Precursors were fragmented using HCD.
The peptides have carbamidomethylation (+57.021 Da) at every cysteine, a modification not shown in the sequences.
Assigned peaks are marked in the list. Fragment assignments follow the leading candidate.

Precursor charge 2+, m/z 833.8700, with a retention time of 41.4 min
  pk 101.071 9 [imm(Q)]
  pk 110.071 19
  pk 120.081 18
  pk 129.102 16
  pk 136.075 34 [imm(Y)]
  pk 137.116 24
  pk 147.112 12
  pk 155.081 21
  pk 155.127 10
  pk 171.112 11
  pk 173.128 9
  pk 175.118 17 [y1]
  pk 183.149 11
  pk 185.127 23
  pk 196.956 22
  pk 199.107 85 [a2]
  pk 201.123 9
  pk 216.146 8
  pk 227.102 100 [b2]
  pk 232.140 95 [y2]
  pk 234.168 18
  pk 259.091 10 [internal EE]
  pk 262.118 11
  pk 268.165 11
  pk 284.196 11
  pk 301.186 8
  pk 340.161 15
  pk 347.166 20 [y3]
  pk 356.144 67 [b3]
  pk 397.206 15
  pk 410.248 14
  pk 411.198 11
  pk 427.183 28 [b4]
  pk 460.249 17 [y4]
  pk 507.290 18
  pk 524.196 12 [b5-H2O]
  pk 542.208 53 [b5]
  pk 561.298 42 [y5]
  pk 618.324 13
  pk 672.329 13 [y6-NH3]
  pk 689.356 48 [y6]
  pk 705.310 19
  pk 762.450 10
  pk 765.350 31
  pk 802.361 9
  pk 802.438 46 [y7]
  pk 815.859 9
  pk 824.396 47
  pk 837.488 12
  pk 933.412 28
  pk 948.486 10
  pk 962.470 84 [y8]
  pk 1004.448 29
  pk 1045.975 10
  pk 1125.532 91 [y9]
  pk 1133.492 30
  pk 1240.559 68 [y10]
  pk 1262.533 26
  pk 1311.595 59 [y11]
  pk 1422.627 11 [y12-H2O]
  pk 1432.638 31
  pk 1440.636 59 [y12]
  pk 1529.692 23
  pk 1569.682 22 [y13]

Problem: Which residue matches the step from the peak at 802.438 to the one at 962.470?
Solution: The observed gap, 160.032, agrees with the residue mass of cysteine (C) with carbamidomethylation, 160.031.

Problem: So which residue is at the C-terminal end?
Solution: It is arginine (R).

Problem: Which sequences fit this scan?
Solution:
1. PEEADYCIQTLDGR - 0.99

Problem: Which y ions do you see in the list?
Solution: y1, y2, y3, y4, y5, y6, y7, y8, y9, y10, y11, y12 and y13.

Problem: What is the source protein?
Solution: 17S U2 SnRNP complex component HTATSF1 (HTATSF1, O43719), residues 322 to 335.